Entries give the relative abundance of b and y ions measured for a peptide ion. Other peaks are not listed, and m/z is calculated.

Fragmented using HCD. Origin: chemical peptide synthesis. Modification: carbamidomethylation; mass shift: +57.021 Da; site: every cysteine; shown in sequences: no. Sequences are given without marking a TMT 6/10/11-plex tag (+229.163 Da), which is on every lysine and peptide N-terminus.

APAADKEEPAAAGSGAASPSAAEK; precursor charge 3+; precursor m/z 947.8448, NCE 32
301.207 75 b1+
376.276 39 y1+
416.242 15 y6++
459.758 11 y7++
505.318 23 y2+
571.335 15 b7++
576.355 22 y3+
635.856 61 b8++
647.393 11 y4+
655.361 26 b5+
684.382 9 b9++
719.901 26 b10++
734.425 7 y5+
755.419 49 b11++
790.938 39 b12++
819.449 22 b13++
831.477 100 y6+
862.965 10 b14++
891.475 19 b15++
918.509 46 y7+
926.994 37 b16++
962.512 41 b17++
989.547 26 y8+
1006.028 33 b18++
1060.584 6 y9+
1094.087 14 y19++
1117.605 16 y10+
1204.637 10 y11+
1261.659 14 y12+
1270.704 10 b8+
1271.163 16 y23++
1332.696 11 y13+

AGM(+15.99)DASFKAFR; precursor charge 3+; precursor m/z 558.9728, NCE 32
120.081 5 F immonium
175.119 13 y1+
301.207 3 b1+
322.187 2 y2+
393.224 1 y3+
449.279 4 y5++
492.795 2 y6++
528.314 100 y7++
585.827 7 y8++
620.291 17 b4+
641.847 7 b8++
677.365 8 b9++
687.856 2 y10++
750.900 7 b10++
778.360 2 b6+
984.583 1 y6+